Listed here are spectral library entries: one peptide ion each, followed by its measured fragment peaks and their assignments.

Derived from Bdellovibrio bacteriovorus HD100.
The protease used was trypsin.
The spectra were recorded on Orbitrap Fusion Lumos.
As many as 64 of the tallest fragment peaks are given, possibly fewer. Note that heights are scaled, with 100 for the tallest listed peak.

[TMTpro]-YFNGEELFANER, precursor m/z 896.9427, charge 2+
226.811   7
226.827   24
230.170   10
233.179   4
248.193   3
305.213   13 <whole tag>
384.150   3
390.303   8
401.176   7 <y3-NH3>
418.207   9 <y3>
418.297   10
435.233   6
440.282   14 <a1>
468.277   25 <b1>
489.239   6 <y4>
492.254   4
522.750   3
533.325   14
536.282   10
587.346   5 <a2>
615.343   6 <b2>
636.306   4 <y5>
647.367   3
729.386   7 <b3>
749.389   11 <y6>
786.405   3 <b4>
868.448   3
875.452   3
878.432   9 <y7>
888.448   6
888.933   19
915.449   6 <b5>
1015.523   4
1016.504   3
1044.493   11 <b6>
1045.497   14 <b6 isotope>
1064.499   8 <y9>
1157.577   9 <b7>
1161.513   3 <y10-NH3>
1162.514   4
1178.537   7 <y10>
1179.547   9 <y10 isotope>
1243.589   3
1259.600   6
1260.605   26
1261.609   30
1305.645   5
1325.611   9 <y11>
1326.614   21
1375.637   14
1376.636   18
1489.674   9
1490.717   3
1546.698   4
1561.712   9
1564.721   14
1615.728   15
1619.742   14
1631.759   19
1632.757   84
1633.754   100
1635.764   22
1636.764   93
1638.768   78
P(correct): 0.99

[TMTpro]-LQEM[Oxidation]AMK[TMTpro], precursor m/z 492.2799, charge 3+
213.086   8
226.822   20
230.169   7
241.081   8
259.074   7 <int(EM[Oxidation]-H2O)>
259.684   3
265.167   3
273.682   15
277.085   12 <int(EM[Oxidation])>
305.214   20 <whole tag>
324.119   4
330.111   4
338.203   9
356.719   4
371.208   8
379.721   4
388.116   10
388.287   7
390.302   15 <a1>
401.242   14
411.721   13
418.298   89 <b1>
435.324   10
442.760   6
451.319   100 <y1>
470.945   14 <prec-CH4SO³⁺>
518.362   6 <a2>
545.352   3
546.356   72 <b2>
569.334   2
578.311   5
581.362   3
582.359   60 <y2>
627.352   2
647.403   9 <a3>
653.396   38 <y3>
657.383   2 <b3-H2O>
658.371   10 <b3-NH3>
663.379   4
674.398   2
675.398   76 <b3>
736.432   3 <y4-CH4SO>
758.431   6 <b4-CH4SO>
787.395   2
805.406   2 <b4-NH3>
811.466   1
822.433   9 <b4>
829.469   4 <b5-CH4SO>
865.473   2 <a5>
893.467   6 <b5>
1120.031   1
P(correct): 0.99

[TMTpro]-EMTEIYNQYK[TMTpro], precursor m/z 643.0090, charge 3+
136.075   37 <Imm-Y>
226.082   3
226.814   6
226.830   6
230.170   5
233.092   2
243.108   5 <int(NQ)>
247.107   3
261.086   2
278.113   7 <int(YN)>
285.086   2
305.214   6 <whole tag>
324.670   9
344.124   2
359.695   2
362.719   6
388.287   5
389.145   2
389.192   9
406.171   2 <int(YNQ)>
411.227   4
411.723   3
434.257   17 <b1>
450.749   5
451.320   72 <y1>
461.303   2
507.187   6
546.277   2
565.297   15 <b2>
614.383   46 <y2>
622.317   2
638.349   2 <a3>
648.334   12 <b3-H2O>
666.344   15 <b3>
725.415   9 <y3-NH3>
742.444   6 <y3>
767.392   11 <a4>
777.376   7 <b4-H2O>
795.387   100 <b4>
821.446   2
839.457   5 <y4-NH3>
850.426   3
856.482   8 <y4>
862.463   2
880.476   6 <a5>
890.460   2 <b5-H2O>
908.470   41 <b5>
914.466   1
1002.517   4 <y5-NH3>
1019.549   2 <y5>
1043.544   1 <a6>
1071.537   6 <b6>
1125.548   1
1130.576   2
1185.576   2 <b7>
P(correct): 0.99